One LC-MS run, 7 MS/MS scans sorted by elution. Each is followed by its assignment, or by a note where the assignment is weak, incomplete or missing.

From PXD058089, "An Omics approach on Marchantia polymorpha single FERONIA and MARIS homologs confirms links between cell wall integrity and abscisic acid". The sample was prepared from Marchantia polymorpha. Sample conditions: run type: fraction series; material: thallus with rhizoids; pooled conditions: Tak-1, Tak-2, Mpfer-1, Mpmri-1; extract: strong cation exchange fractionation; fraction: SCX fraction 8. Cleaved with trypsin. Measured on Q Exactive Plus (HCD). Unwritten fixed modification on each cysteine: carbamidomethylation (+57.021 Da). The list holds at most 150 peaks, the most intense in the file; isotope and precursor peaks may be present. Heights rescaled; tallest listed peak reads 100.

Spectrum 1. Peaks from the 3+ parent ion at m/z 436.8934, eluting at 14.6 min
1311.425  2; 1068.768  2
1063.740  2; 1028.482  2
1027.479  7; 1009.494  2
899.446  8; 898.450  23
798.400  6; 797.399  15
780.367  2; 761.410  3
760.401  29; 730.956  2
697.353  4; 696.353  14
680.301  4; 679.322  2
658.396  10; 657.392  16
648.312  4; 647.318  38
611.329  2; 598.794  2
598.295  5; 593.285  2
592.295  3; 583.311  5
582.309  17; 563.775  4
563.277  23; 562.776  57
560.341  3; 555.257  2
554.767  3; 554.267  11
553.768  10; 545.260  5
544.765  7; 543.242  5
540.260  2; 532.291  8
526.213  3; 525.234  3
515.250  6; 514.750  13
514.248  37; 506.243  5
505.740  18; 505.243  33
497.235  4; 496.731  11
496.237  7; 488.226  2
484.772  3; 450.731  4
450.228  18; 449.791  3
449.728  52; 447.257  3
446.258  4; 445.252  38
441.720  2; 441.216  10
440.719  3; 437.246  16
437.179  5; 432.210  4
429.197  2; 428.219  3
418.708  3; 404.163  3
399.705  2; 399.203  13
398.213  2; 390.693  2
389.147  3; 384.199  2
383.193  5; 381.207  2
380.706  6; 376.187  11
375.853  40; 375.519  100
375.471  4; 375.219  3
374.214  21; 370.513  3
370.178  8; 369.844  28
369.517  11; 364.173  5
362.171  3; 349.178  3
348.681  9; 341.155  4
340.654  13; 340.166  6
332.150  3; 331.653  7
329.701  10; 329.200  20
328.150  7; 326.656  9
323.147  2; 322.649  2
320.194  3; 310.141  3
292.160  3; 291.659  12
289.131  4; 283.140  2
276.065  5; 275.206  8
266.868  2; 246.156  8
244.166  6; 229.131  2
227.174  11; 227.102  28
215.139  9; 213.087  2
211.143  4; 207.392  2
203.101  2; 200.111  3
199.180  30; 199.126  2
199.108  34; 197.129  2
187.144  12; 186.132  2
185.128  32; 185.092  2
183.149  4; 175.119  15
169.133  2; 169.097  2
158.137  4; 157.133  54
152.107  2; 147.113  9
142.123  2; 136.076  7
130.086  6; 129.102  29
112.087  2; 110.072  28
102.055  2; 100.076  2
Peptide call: LAPETTNHAQAR
Estimated confidence: 0.99
Other possibilities: none found
Mass error: +0.1 ppm
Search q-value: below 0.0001
Peak identities:
ion	m/z
immonium E	102.055
immonium H	110.072
immonium R-17	112.087
a2	157.133
a2 13C	158.137
int. AP	169.097
y1	175.119
int. TT-18	185.092
b2	185.128
b2 13C	186.132
int. PE-28	199.108
int. PE-28 13C	200.111
int. TT	203.101
int. PE	227.102
y2-17	229.131
y2	246.156
y5^2	291.659
y5^2 13C	292.160
int. PET-18	310.141
int. NHA	323.147
int. PET	328.150
y6-17^2	340.166
y6^2	348.681
y3	374.214
y3 13C	375.219
y10^3	375.519
y10^3 13C	375.853
y10^3 13C2	376.187
y7-17^2	390.693
y7^2	399.203
y7^2 13C	399.705
int. PETT	429.197
y8-18^2	440.719
y8-17^2	441.216
y8-17^2 13C	441.720
y4	445.252
y4 13C	446.258
y8^2	449.728
y8^2 13C	450.228
y8^2 13C2	450.731
y9-18^2	505.243
y9-18^2 13C	505.740
y9-18^2 13C2	506.243
y9^2	514.248
y9^2 13C	514.750
y9^2 13C2	515.250
int. PETTN	543.242
y10-18^2	553.768
y10-17^2	554.267
y10-17^2 13C	554.767
y10^2	562.776
y10^2 13C	563.277
y10^2 13C2	563.775
y5	582.309
y5 13C	583.311
y11^2	598.295
y11^2 13C	598.794
y6-17	679.322
int. PETTNH	680.301
y6	696.353
y6 13C	697.353
y7-17	780.367
y7	797.399
y7 13C	798.400
y8	898.450
y8 13C	899.446

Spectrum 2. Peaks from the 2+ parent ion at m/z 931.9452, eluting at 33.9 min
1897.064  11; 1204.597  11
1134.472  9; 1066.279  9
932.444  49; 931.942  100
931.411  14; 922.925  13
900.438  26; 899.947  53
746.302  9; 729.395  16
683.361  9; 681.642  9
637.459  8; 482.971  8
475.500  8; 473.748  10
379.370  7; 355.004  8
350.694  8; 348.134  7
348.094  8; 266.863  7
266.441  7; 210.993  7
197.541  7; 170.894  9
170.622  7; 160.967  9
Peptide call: YQETHSAM(ox)AVVQAQQR
Estimated confidence: 0.60
Other possibilities: none found
Peak identities:
ion	m/z
y6	729.395
b6	746.302
precursor-64^2	899.947
precursor-18^2	922.925
precursor^2	931.942
precursor^2 13C	932.444
b10	1134.472
y11	1204.597

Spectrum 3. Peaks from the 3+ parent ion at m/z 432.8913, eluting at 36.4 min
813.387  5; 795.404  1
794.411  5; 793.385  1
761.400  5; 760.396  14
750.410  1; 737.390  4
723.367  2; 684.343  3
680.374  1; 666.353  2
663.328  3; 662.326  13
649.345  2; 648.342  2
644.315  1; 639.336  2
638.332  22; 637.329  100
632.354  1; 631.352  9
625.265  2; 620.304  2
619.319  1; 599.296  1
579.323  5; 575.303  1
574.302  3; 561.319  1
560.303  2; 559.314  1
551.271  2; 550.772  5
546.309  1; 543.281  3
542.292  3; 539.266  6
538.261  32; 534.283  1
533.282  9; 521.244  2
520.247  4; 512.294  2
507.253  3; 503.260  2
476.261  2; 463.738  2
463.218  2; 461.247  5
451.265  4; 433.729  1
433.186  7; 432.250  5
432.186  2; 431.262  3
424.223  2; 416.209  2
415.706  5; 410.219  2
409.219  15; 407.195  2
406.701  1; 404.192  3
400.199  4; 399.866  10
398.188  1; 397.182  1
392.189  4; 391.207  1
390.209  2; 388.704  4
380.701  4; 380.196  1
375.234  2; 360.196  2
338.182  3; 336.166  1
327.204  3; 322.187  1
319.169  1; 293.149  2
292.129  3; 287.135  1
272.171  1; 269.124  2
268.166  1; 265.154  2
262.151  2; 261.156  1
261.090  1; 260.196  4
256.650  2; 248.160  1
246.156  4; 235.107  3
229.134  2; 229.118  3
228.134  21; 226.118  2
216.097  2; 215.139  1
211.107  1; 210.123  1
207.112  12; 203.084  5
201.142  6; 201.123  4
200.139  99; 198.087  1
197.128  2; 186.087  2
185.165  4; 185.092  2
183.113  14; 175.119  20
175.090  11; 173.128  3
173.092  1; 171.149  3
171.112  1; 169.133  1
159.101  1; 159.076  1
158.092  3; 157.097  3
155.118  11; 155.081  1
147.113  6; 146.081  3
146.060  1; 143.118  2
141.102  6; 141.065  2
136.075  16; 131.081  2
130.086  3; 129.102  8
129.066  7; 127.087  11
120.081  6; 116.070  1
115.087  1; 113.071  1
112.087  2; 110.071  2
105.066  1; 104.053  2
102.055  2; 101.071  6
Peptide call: VPSSIEGDHLSR
Estimated confidence: 0.90
Other possibilities: none found
Mass error: +3.9 ppm
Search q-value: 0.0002
Peak identities:
ion	m/z
immonium E	102.055
immonium H	110.071
immonium R-17	112.087
y1-17	158.092
a2	169.133
y1	175.119
b2	197.128
y4^2	256.650
y2	262.151
y3	375.234
y11^3	399.866
y11^3 13C	400.199
y7^2	407.195
y8^2	463.738
y9^2	507.253
y4	512.294
y10^2	550.772
y10^2 13C	551.271
y11^2	599.296
y6	684.343
y7	813.387
Another precursor seems to contribute: SFGLASQR, charge 2, m/z 433.23; its peaks: b2 235.107, b3 292.129, y3 390.209, y4 461.247, y6 631.352

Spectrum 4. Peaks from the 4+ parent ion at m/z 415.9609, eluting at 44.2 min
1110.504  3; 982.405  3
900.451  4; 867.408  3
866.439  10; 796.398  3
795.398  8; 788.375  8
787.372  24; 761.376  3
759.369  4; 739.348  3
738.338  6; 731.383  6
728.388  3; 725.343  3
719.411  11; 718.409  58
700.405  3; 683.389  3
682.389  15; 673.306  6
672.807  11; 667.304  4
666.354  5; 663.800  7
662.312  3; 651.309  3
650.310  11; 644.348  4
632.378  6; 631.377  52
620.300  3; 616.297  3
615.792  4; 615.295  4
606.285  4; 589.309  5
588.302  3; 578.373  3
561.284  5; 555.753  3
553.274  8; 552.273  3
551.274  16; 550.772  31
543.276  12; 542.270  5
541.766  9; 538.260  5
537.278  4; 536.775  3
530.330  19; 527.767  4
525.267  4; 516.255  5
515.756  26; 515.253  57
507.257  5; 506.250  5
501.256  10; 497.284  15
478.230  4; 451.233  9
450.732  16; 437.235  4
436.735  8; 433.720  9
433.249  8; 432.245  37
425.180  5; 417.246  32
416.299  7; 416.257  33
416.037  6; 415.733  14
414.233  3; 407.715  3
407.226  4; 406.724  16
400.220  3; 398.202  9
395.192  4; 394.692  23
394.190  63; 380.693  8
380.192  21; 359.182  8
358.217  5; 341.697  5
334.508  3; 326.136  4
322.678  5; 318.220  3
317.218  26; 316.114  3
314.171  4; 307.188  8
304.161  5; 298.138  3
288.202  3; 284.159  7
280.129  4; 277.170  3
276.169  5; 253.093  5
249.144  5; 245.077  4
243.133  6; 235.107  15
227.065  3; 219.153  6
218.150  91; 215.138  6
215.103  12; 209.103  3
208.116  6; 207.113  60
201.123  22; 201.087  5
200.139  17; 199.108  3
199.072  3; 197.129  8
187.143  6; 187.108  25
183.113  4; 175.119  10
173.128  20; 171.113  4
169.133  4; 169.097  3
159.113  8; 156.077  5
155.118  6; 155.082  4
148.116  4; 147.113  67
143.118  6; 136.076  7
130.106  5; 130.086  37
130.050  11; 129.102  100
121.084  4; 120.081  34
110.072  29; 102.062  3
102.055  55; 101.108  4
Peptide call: SFKDTAHIEAEDVAK
Estimated confidence: 0.99
Other possibilities: none found
Mass error: +2.5 ppm
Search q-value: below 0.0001
Protein: Glycine cleavage system P protein (AXG93_1062s1130, A0A176W5Y8)
Peak identities:
ion	m/z
immonium K	101.108
immonium E	102.055
immonium H	110.072
immonium F	120.081
immonium F 13C	121.084
y1-18	129.102
y1-17	130.086
y1-18 13C	130.106
int. VA-28	143.118
y1	147.113
y1 13C	148.116
y3^2	159.113
int. VA	171.113
int. DV-28	187.108
y2-18	200.139
int. EA	201.087
y2-17	201.123
a2	207.113
a2 13C	208.116
int. AH	209.103
int. DV	215.103
int. IE-28	215.138
y2	218.150
y2 13C	219.153
int. ED-18	227.065
b2	235.107
int. IE	243.133
int. ED	245.077
int. FK	276.169
int. IEA	314.171
int. AED	316.114
y3	317.218
y3 13C	318.220
int. HIE	380.192
b7^2	394.190
b7^2 13C	394.692
b7^2 13C2	395.192
y4-18	414.233
int. DTAH	425.180
y4	432.245
y4 13C	433.249
b8^2	450.732
int. AHIE	451.233
b4	478.230
b9^2	515.253
b9^2 13C	515.756
b9^2 13C2	516.255
y14^3	525.267
b10-18^2	541.766
b10-18^2 13C	542.270
y5-18	543.276
b10^2	550.772
b10^2 13C	551.274
y5	561.284
b11-18^2	606.285
b11^2	615.295
b11^2 13C	615.792
b11^2 13C2	616.297
b6	650.310
b6 13C	651.309
b12-18^2	663.800
b12^2	672.807
b12^2 13C	673.306
b7	787.372
b7 13C	788.375
b8	900.451
Another precursor seems to contribute: ISTILER, charge 2, m/z 416.25; its peaks: y1 175.119, y2 304.161, y3 417.246, y4 530.330, y5 631.377, y6 718.409

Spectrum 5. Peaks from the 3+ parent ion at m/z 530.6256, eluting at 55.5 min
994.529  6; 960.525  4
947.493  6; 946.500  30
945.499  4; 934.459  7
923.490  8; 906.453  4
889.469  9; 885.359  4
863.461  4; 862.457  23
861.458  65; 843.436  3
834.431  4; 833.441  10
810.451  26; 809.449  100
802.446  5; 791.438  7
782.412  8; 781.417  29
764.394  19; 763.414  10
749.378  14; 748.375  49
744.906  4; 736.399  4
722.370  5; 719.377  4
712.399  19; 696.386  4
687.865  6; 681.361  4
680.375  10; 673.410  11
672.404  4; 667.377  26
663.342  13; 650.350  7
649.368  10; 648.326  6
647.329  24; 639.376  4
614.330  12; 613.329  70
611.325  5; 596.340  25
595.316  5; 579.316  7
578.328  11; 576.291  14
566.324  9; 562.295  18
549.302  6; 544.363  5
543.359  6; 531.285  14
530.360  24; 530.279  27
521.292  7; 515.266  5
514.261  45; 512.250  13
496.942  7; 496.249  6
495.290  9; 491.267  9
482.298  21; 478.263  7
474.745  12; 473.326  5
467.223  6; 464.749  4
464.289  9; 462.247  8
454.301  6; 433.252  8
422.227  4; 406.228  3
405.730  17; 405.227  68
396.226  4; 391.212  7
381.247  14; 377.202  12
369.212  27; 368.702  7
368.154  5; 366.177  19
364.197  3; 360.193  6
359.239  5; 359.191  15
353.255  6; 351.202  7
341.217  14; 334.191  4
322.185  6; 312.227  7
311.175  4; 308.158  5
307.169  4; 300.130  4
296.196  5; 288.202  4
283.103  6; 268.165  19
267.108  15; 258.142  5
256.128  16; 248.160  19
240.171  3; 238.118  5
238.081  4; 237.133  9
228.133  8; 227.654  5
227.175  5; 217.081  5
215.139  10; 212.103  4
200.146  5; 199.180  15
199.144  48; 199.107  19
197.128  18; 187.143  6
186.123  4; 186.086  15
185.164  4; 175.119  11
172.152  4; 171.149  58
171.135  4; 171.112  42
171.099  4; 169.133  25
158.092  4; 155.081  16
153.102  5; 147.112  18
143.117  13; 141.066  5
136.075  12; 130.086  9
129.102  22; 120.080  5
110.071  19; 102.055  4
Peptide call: TPGLINANPVVHETK
Estimated confidence: 0.98
Other possibilities: none found
Mass error: -1.5 ppm
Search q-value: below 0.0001
Protein: MIP18 family-like domain-containing protein (Mp_5g22270, A0AAF6BL25)
Peak identities:
ion	m/z
immonium E	102.055
immonium H	110.071
y1-18	129.102
y1-17	130.086
y1	147.112
int. PG	155.081
int. NA-28	158.092
int. PV-28	169.133
a2	171.112
int. VV-28	171.149
int. VV-28 13C	172.152
int. NA	186.086
int. PV	197.128
b2	199.107
int. VV	199.144
int. LI-28	199.180
int. VV 13C	200.146
int. NP	212.103
int. LI	227.175
a3	228.133
int. VH	237.133
b3-18	238.118
y2	248.160
b3	256.128
int. HE	267.108
int. PGL	268.165
int. PVV	296.196
int. NAN	300.130
y5^2	307.169
a4	341.217
b4-18	351.202
y3-18	359.191
y3-18 13C	360.193
int. VHE	366.177
int. HET	368.154
b4	369.212
y3	377.202
int. PGLI	381.247
y7-18^2	396.226
y7^2	405.227
y7^2 13C	405.730
y7^2 13C2	406.228
int. PVVH	433.252
a5	454.301
y8^2	462.247
b5-18	464.289
int. VHET	467.223
b5	482.298
int. PGLIN	495.290
y4-18	496.249
y14^3	496.942
y4	514.261
y4 13C	515.266
int. PVVHE	562.295
int. PGLINA	566.324
b6-18	578.328
b6-17	579.316
y5-18	595.316
b6	596.340
y11^2	611.325
y5	613.329
y5 13C	614.330
a7	639.376
b7-18	649.368
b7-17	650.350
b13-17^2	663.342
b7	667.377
y13-17^2	687.865
y13^2	696.386
y6	712.399
y14-17^2	736.399
y14^2	744.906
b8-18	763.414
b8-17	764.394
b8	781.417
y7-18	791.438
y7	809.449
y7 13C	810.451
y8	923.490
y9	994.529

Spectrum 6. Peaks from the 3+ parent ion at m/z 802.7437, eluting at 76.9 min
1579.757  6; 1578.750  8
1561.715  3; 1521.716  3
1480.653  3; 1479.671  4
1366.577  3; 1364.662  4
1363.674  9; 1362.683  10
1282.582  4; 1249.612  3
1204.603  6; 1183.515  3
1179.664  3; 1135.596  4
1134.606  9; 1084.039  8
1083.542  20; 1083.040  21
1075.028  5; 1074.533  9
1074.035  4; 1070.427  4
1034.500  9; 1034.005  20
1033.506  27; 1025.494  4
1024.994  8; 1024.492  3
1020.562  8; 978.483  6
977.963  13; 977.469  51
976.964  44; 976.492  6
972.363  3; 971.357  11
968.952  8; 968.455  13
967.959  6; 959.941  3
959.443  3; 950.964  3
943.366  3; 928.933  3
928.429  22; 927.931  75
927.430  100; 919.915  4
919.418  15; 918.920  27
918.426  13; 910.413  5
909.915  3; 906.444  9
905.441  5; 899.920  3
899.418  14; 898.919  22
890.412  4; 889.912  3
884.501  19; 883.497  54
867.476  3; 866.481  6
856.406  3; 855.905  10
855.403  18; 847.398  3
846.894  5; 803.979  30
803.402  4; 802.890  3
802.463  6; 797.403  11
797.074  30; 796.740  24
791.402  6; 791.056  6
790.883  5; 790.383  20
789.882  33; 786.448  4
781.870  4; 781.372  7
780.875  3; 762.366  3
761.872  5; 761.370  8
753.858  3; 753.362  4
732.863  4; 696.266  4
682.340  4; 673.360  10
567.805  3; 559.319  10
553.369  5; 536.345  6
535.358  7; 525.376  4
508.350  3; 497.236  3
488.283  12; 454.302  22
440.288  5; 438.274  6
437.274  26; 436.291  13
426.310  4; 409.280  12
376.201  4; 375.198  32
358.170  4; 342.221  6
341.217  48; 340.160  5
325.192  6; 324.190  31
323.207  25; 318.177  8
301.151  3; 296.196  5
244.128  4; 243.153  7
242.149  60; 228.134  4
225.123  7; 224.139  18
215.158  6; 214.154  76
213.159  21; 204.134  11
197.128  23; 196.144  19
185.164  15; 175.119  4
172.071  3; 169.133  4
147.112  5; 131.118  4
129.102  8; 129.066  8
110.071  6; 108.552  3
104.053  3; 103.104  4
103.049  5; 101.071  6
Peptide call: QIVLVGSMGGTNDNHPLNALGNGK
Estimated confidence: 0.99
Other possibilities: none found
Mass error: -1.2 ppm
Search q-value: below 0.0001
Protein: NAD(P)-binding domain-containing protein (AXG93_3437s1150, A0A176W1I1)
Peak identities:
ion	m/z
a1	101.071
immonium M	104.053
immonium H	110.071
y1-18	129.102
y1	147.112
int. GN	172.071
int. IV-28	185.164
y2	204.134
int. IV	213.159
a2	214.154
a2 13C	215.158
b2-18	224.139
b2-17	225.123
int. LN	228.134
b2	242.149
b2 13C	243.153
int. VGS	244.128
y3-17	301.151
y3	318.177
b3-18	323.207
b3-17	324.190
b3-17 13C	325.192
b3	341.217
b3 13C	342.221
y4-17	358.170
y4	375.198
y4 13C	376.201
a4	426.310
b4-18	436.291
b4-17	437.274
b4-17 13C	438.274
b4	454.302
y5	488.283
a5	525.376
b5-18	535.358
b5-17	536.345
b5	553.369
y6	559.319
y11^2	567.805
y7	673.360
y13^2	682.340
y14^2	732.863
b15-18^2	753.362
b15-18^2 13C	753.858
y15^2	761.370
y15^2 13C	761.872
y16-18^2	780.875
y16-17^2	781.372
y16-17^2 13C	781.870
y8	786.448
y16^2	789.882
y16^2 13C	790.383
y16^2 13C2	790.883
precursor-18^3	796.740
precursor-18^3 13C	797.074
precursor-18^3 13C2	797.403
y17-17^2	846.894
y17-17^2 13C	847.398
y17^2	855.403
y17^2 13C	855.905
y17^2 13C2	856.406
y9	883.497
y9 13C	884.501
y18-18^2	889.912
y18-17^2	890.412
y18^2	898.919
y18^2 13C	899.418
y18^2 13C2	899.920
y19-18^2	918.426
y19-17^2	918.920
y19-17^2 13C	919.418
y19-17^2 13C2	919.915
y19^2	927.430
y19^2 13C	927.931
y19^2 13C2	928.429
y19^2 13C3	928.933
b19-18^2	950.964
y20-18^2	967.959
y20-17^2	968.455
y20-17^2 13C	968.952
y20^2	976.964
y20^2 13C	977.469
y20^2 13C2	977.963
y10	1020.562
y21-18^2	1024.492
y21-17^2	1024.994
y21-17^2 13C	1025.494
y21^2	1033.506
y21^2 13C	1034.005
y21^2 13C2	1034.500
y22-18^2	1074.035
y22-17^2	1074.533
y22-17^2 13C	1075.028
y22^2	1083.040
y22^2 13C	1083.542
y22^2 13C2	1084.039
y11	1134.606
y16	1578.750
y16 13C	1579.757

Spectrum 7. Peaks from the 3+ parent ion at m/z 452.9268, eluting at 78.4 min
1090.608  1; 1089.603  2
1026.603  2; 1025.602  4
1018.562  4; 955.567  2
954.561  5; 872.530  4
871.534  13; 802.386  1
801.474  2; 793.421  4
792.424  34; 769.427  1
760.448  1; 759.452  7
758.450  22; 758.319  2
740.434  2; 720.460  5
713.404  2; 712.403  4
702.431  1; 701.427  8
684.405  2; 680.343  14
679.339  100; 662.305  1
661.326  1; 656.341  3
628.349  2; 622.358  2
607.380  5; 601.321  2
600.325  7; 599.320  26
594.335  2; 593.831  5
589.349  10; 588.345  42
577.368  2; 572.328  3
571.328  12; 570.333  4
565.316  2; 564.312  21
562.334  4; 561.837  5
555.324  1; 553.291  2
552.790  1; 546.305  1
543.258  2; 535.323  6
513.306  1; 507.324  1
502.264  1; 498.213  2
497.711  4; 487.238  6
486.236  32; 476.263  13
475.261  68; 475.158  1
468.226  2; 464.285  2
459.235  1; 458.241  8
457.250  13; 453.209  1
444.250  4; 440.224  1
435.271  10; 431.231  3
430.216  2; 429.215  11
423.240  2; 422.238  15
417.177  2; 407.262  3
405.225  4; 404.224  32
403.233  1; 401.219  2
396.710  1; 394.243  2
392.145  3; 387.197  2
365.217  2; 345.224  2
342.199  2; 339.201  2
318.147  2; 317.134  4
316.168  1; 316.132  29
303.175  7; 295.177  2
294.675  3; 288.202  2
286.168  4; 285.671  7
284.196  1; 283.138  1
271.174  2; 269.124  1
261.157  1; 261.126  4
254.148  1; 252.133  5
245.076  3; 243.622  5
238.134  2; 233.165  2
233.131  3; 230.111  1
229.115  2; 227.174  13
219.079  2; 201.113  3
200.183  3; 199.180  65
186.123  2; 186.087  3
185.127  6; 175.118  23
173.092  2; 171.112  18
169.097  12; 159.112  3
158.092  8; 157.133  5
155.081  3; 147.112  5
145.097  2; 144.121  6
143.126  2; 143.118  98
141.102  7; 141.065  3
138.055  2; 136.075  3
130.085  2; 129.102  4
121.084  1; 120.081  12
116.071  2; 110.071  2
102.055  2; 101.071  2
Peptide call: GIPAM(ox)LGIIATQR
Estimated confidence: 0.99
Other possibilities: none found
Mass error: -0.7 ppm
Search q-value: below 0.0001
Protein: Methyltransferase (AXG93_3791s1070, A0A176WNM5)
Peak identities:
ion	m/z
immonium Q	101.071
int. PA-28	141.102
a2	143.118
a2 13C	144.121
int. AT-28	145.097
int. AT-18	155.081
int. IA-28	157.133
y1-17	158.092
int. PA	169.097
b2	171.112
int. AT	173.092
y1	175.118
int. IA	185.127
int. II-28	199.180
int. II-28 13C	200.183
int. AM(ox)	219.079
int. II	227.174
int. TQ	230.111
int. M(ox)L-28	233.131
y4^2	238.134
int. M(ox)L	261.126
int. LGI	284.196
y5-18^2	285.671
y5^2	294.675
y5^2 13C	295.177
y2	303.175
int. PAM(ox)	316.132
int. PAM(ox) 13C	317.134
int. M(ox)LG	318.147
b4	339.201
y3-17	387.197
y3	404.224
y3 13C	405.225
b5-64	422.238
b5-64 13C	423.240
int. IPAM(ox)	429.215
int. IPAM(ox) 13C	430.216
int. M(ox)LGI	431.231
y4-18	457.250
a5	458.241
b5-18	468.226
y4	475.261
y4 13C	476.263
b5	486.236
b5 13C	487.238
b6-64	535.323
y11-64^2	561.837
y11-64^2 13C	562.334
y5-18	570.333
a6	571.328
a6 13C	572.328
y5	588.345
y5 13C	589.349
y11^2	593.831
y11^2 13C	594.335
b6	599.320
b6 13C	600.325
a7	628.349
b7	656.341
y6-17	684.405
y6	701.427
y6 13C	702.431
y7-18	740.434
y7	758.450
y7 13C	759.452
b8	769.427
y8	871.534
y8 13C	872.530
y9	1018.562
y10-64	1025.602
y10-64 13C	1026.603
y10	1089.603
y10 13C	1090.608